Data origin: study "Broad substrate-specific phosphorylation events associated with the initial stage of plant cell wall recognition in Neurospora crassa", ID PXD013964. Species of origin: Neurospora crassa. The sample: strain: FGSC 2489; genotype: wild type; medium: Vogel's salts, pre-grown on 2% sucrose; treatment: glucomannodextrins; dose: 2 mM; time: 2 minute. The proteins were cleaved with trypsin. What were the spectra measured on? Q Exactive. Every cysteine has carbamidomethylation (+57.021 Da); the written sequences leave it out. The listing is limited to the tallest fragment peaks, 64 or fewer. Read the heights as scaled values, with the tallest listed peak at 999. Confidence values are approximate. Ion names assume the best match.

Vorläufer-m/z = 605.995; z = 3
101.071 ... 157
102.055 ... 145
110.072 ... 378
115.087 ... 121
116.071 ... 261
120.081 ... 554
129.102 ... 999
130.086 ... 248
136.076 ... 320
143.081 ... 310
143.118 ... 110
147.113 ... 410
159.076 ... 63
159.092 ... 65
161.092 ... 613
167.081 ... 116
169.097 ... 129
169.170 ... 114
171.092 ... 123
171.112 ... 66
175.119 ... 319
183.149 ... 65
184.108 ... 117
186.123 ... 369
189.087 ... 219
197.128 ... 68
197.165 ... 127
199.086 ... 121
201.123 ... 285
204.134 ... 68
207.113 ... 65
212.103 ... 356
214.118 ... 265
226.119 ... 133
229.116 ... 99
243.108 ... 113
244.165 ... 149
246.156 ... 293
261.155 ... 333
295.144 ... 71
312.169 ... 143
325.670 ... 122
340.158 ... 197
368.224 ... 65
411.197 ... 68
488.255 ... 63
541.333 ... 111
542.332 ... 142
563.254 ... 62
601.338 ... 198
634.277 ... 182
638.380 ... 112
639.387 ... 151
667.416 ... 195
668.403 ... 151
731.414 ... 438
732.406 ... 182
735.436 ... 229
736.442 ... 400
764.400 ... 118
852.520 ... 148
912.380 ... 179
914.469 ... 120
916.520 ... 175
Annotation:
147.113	y1 +K
261.155	y2 +N
731.414	y6
916.520	y8 +GK
189.087	b2 +TS
129.102	y1-H2O
130.086	y1-NH3
667.416	y6-CH4SO
161.092	a2
101.071	immonium Q
Suggested sequence: TSPNQASTIGKPLM[Oxidation]INK
Conf.: 90%
Not ruled out: nothing close
Monoisotopic mass: 1814.9560 Da; Bond coverage: 5 of 16; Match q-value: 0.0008; From protein: phenylalanine--tRNA ligase (NCU08888, Q1K6A2); Organism: Neurospora crassa; Neutral mass: 1814.963 Da; Residues the ladder does not order: T1-S2, P3-I9, G10-K11, P12-I15